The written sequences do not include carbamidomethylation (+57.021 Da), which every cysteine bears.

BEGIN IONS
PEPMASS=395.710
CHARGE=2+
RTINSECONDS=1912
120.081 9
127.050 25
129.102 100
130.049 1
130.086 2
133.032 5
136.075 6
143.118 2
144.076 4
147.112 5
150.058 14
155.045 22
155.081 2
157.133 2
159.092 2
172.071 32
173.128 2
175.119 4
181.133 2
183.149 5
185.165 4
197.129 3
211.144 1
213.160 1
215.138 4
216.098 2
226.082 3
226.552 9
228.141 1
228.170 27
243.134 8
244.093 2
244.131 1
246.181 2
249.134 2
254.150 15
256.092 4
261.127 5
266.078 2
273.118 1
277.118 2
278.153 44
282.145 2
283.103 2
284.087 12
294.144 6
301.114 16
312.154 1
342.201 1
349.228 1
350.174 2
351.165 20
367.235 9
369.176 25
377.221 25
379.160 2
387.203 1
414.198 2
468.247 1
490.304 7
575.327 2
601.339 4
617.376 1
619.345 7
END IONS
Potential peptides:
1. GNEIVKM (prob. 0.98)
PTMs: none; Elemental formula: C33H59N9O11S; Calculated monoisotopic mass: 789.4055 Da; Share of listed intensity explained: 37%; Backbone bonds with an ion: 5 of 6; Organism: Fervidobacterium pennivorans; Measured neutral mass: 789.405 Da; Peptide ends: one end was not made by the enzyme
Fragment assignments:
m/z 144.076: a2
m/z 150.058: y1
m/z 155.045: b2-NH3
m/z 172.071: b2
m/z 261.127: y2-NH3
m/z 273.118: a3
m/z 278.153: y2
m/z 283.103: b3-H2O
m/z 284.087: b3-NH3
m/z 301.114: b3
m/z 342.201: internal EIV
m/z 377.221: y3
m/z 414.198: b4
m/z 490.304: y4
m/z 601.339: y5-H2O
m/z 619.345: y5

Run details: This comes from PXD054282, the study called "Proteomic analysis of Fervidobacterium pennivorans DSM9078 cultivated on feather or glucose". The sample was taken from Fervidobacterium pennivorans DSM 9078. The sample: strain: DSM 9078; genome: CP003260. The proteins had been digested by trypsin. What were the spectra measured on? Orbitrap Exploris 480.